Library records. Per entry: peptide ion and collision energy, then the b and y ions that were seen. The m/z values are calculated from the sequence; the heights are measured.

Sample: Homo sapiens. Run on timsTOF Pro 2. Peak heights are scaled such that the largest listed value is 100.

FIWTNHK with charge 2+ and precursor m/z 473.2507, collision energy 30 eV
685.342 : 100 [y5]
798.426 : 30 [y6]
499.262 : 16 [y4]
799.389 : 13 [b6]
284.172 : 13 [y2]
548.287 : 9 [b4]
398.215 : 7 [y3]

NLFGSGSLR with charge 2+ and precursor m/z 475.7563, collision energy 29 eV
723.378 : 100 [y7]
576.310 : 83 [y6]
375.203 : 76 [b3]
519.289 : 62 [y5]
776.394 : 40 [b8]
836.462 : 35 [y8]
432.257 : 33 [y4]
288.203 : 14 [y2]

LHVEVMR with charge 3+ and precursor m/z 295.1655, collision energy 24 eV
306.159 : 100 [y2]
251.150 : 43 [b2]
350.219 : 42 [b3]
534.270 : 40 [y4]
633.339 : 35 [y5]
479.261 : 33 [b4]
405.228 : 25 [y3]
203.118 : 4 [y3^2]

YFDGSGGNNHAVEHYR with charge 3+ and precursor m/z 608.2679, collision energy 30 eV
756.832 : 100 [y14^2]
604.284 : 67 [y4]
830.367 : 60 [y15^2]
670.808 : 43 [y12^2]
699.319 : 43 [y13^2]
475.241 : 36 [y3]
483.187 : 35 [b4]
426.166 : 31 [b3]
627.292 : 30 [y11^2]
911.448 : 28 [y7]
703.352 : 26 [y5]
774.389 : 25 [y6]
513.249 : 4 [y8^2]